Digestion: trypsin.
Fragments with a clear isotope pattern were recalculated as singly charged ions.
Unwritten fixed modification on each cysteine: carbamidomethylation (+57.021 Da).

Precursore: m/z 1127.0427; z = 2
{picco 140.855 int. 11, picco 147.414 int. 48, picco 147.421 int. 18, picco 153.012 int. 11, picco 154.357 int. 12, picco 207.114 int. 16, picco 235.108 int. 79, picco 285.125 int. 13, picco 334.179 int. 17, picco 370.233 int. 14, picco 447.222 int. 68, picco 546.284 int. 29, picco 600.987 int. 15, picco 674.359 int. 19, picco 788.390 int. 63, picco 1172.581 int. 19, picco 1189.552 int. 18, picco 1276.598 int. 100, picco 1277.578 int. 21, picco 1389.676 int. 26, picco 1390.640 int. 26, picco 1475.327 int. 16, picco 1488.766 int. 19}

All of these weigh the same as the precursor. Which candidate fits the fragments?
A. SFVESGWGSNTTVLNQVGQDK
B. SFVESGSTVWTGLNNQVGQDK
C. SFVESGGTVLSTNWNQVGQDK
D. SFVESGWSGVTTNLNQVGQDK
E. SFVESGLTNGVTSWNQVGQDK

C
Matches (b and y ions) = 6 for A, 6 for B, 10 for C, 6 for D and 6 for E.

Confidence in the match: 0.99
Annotation: a(2) (207.114), b(2) (235.108), b(3) (334.179), y(4) (447.222), y(5) (546.284), y(6) (674.359), y(7) (788.390), y(10) (1189.552), y(11) (1276.598), y(12) (1389.676), y(13) (1488.766)